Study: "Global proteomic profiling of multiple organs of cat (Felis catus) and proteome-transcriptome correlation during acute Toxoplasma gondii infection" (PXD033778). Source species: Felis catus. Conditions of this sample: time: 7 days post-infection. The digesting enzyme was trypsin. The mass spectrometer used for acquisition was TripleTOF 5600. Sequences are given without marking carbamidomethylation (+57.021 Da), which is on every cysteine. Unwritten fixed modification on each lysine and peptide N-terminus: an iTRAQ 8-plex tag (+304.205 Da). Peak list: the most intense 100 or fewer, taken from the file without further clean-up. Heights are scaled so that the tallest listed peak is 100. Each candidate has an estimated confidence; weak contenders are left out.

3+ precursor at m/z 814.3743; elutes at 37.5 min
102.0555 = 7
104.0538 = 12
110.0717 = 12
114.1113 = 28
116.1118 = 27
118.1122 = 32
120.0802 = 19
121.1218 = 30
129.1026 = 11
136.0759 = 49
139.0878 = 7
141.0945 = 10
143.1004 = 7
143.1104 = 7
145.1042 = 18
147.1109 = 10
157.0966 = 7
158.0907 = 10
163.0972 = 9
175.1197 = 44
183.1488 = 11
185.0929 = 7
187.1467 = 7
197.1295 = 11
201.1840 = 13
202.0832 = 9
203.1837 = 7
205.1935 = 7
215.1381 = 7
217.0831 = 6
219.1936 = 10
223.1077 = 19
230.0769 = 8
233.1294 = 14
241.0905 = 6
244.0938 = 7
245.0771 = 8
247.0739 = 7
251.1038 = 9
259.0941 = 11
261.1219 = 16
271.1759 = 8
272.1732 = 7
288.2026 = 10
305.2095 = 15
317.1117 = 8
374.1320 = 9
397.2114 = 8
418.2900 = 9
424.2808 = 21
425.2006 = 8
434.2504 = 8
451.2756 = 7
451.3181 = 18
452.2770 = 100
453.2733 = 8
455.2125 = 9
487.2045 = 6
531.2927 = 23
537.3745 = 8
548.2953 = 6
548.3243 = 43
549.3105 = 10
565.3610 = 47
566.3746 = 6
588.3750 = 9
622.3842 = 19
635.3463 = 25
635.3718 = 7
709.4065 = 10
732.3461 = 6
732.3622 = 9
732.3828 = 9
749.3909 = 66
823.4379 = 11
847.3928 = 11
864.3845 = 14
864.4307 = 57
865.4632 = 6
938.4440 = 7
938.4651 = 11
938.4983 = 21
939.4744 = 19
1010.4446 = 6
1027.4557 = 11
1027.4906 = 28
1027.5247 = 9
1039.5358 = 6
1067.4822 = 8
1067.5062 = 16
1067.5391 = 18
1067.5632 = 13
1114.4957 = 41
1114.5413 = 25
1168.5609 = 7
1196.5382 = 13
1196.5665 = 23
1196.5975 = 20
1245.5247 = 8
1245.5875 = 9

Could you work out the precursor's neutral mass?
2440.101 Da, i.e. (m/z − 1.00728) × 3.

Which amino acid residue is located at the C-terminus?
Arginine [R].

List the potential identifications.
FLGSNDEEMSYDNSPYIR
Certainty: 0.99

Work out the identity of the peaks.
452.28 = b1; 749.39 = y6; 864.43 = y7; 136.08 = immonium Y; 565.36 = b2; 175.12 = y1; 548.32 = y4; 1114.50 = y9; 118.11 = reporter ion; 121.12 = reporter ion; 114.11 = reporter ion; 1027.49 = y8; 116.11 = reporter ion; 635.35 = y5; 1196.57 = b8; 531.29 = y4-NH3; 424.28 = a1; 938.50 = b6; 622.38 = b3; 223.11 = internal SY-CO; 1067.54 = b7; 261.12 = internal PY; 305.21 = intact tag; 233.13 = internal PY-CO; 104.05 = immonium M; 847.39 = y7-NH3; 288.20 = y2; 158.09 = y1-NH3; 709.41 = b4; 202.08 = internal SN; 374.13 = internal GSND; 251.10 = internal SY; 732.36 = y6-NH3; 230.08 = internal ND; 537.37 = a2; 271.18 = y2-NH3; 245.08 = internal DE; 157.10 = internal SP-CO; 102.06 = immonium E; 185.09 = internal SP; 217.08 = internal DE-CO; 1039.54 = a7; 1010.44 = y8-NH3